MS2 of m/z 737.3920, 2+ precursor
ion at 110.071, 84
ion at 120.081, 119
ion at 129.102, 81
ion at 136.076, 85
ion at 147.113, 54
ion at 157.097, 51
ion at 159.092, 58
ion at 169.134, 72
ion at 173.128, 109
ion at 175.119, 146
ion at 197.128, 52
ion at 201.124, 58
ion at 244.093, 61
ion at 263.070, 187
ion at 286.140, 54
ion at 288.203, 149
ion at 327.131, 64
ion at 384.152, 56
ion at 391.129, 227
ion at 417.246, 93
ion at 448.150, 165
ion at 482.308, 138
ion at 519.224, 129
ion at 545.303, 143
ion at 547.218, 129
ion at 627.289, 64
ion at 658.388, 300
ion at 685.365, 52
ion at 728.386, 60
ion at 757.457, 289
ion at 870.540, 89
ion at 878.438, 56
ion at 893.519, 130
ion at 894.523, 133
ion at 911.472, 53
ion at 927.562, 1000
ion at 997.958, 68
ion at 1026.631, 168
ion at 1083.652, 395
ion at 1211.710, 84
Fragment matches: y(1) (175.119), y(2) (288.203), y(3) (417.246), y(4) (545.303), y(5) (658.388), y(6) (757.457), y(7) (870.540), y(8) (927.562), y(9) (1026.631), y(10) (1083.652), y(11) (1211.710), b(2) (263.070), b(3) (391.129), b(4) (448.150), b(5) (547.218), b(3)-CH4SO (327.131), b(4)-CH4SO (384.152), b(9)-H2O (911.472), a(5) (519.224), prec-H2O^2 (728.386), int. GV-CO (129.102), int. GV (157.097), int. DQ (244.093)
Sequence: M(ox)DQGVGLVLQELR (high, 99%)
Modified residues: oxidation on M1
Calculated mass: 1472.7657 Da
Bonds covered: 11 of 12
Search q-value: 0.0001
Organism: Homo sapiens

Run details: organism=Homo sapiens. Recorded for this sample: material: PBMC-derived macrophages; treatment: untreated; time: 48 h; medium: RPMI-1640 with 5% human serum and M-CSF. The digest was prepared with trypsin. Spectra from Orbitrap Exploris 480, fragmentation method HCD.